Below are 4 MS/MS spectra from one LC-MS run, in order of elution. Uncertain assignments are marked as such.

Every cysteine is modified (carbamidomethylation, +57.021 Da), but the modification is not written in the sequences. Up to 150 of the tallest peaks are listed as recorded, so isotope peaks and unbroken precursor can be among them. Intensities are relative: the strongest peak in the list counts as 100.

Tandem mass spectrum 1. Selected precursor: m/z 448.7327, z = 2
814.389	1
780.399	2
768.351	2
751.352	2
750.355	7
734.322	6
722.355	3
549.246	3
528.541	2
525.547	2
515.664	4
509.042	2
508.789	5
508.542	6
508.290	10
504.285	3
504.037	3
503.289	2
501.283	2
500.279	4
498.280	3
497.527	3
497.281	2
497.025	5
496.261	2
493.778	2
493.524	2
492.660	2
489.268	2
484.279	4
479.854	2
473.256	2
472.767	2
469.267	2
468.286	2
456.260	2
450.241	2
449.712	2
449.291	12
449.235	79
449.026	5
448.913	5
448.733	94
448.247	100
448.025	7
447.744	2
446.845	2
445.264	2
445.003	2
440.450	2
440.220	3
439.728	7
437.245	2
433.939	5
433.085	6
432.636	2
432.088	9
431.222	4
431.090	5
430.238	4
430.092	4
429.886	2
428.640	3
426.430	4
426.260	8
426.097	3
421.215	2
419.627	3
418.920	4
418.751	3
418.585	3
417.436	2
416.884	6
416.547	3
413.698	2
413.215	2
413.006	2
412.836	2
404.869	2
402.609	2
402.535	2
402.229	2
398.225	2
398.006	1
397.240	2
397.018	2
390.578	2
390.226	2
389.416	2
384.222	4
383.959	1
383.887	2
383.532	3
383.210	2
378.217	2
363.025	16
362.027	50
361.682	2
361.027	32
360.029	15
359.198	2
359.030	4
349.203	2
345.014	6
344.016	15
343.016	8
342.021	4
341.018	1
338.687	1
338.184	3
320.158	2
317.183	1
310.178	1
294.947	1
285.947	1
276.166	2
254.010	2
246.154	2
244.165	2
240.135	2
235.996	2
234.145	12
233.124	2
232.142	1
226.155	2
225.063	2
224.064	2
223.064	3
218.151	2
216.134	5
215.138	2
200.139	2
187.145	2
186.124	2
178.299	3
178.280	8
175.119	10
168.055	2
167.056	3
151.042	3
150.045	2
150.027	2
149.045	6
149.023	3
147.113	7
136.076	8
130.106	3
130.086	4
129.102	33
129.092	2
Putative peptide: unknown

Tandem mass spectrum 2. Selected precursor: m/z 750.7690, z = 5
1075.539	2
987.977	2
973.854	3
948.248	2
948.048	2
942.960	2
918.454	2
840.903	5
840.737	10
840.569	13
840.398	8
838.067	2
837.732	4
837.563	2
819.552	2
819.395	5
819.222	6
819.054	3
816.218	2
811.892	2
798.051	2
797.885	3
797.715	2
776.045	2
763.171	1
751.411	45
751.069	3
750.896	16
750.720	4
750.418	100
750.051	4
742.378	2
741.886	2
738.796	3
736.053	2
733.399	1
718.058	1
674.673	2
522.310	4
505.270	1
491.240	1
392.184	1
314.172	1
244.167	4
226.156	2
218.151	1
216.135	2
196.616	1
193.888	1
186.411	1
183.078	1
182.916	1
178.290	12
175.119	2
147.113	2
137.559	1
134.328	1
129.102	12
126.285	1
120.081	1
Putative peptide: unidentified

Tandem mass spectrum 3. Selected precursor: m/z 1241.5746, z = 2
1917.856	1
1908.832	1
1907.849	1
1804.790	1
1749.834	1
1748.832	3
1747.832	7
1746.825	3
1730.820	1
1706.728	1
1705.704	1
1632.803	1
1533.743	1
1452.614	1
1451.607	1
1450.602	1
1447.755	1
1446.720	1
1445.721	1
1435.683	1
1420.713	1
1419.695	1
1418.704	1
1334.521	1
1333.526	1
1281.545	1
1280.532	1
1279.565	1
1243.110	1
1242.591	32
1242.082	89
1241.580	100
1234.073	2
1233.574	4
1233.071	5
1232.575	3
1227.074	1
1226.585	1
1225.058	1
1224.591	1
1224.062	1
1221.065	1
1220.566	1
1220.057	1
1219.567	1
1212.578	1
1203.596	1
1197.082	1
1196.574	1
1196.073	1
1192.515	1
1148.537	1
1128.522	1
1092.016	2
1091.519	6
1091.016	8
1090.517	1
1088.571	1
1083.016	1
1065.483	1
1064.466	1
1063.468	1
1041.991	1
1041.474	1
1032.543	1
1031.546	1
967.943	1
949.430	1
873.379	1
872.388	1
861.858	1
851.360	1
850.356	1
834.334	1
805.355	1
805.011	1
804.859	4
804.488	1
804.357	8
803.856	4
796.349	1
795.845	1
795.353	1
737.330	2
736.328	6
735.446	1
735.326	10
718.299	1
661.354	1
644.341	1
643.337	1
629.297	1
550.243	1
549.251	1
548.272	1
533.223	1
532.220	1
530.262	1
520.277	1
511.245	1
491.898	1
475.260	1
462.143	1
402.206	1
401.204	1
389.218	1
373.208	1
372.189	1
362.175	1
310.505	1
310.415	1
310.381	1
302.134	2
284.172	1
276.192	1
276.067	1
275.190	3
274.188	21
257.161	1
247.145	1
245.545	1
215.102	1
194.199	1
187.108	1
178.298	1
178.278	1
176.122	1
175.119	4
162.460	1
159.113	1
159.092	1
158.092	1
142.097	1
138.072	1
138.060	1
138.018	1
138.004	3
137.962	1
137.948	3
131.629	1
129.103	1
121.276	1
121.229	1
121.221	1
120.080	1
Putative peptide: unassigned
Part of the spectrum fits: SVDVFLVDRGNSENVDWCDVR, charge 2, m/z 1241.08; its peaks: y1+ 175.119; b2+ 187.108; y2+ 274.188; b3+ 302.134; b4+ 401.204; b5+ 548.272; b6+ 661.354; y5+ 735.326; y6+ 850.356; b9+ 1031.546; y8+ 1063.468; b10+ 1088.571; y12+ 1450.602; b16+ 1746.825

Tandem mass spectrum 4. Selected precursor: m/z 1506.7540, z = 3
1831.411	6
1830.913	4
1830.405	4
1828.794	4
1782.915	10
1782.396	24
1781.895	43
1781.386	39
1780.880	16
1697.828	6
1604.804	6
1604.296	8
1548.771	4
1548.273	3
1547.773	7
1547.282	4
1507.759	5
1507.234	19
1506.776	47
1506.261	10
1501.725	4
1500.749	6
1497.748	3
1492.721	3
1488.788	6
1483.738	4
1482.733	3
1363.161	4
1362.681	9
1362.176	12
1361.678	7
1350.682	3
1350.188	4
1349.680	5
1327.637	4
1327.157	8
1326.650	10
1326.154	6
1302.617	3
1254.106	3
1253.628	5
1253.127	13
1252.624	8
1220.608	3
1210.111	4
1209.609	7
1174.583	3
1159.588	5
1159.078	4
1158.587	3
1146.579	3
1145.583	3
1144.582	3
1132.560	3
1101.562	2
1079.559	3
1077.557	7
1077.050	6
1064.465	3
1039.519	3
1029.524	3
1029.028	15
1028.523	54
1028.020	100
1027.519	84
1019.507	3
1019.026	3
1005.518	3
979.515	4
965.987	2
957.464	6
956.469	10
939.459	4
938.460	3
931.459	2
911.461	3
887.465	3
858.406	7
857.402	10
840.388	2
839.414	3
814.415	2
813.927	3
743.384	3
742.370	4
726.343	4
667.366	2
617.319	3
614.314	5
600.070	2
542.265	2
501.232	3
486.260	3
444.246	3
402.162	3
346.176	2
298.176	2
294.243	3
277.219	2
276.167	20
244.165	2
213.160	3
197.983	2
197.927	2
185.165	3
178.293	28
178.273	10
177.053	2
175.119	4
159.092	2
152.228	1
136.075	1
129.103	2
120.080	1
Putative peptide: unknown

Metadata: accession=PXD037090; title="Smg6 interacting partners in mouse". The sample analysed here came from Mus musculus. The study asks how the NMD endonuclease SMG6 acts in male germ cells and whether it links to the chromatoid body and the piRNA pathway. Testis lysates from adult mice were immunoprecipitated with anti-SMG6, anti-SMG7 or rabbit IgG control, and the bound proteins were identified by mass spectrometry. Enzyme used for proteolysis: trypsin. Spectra were acquired by HCD fragmentation; the instrument was LTQ Orbitrap Elite.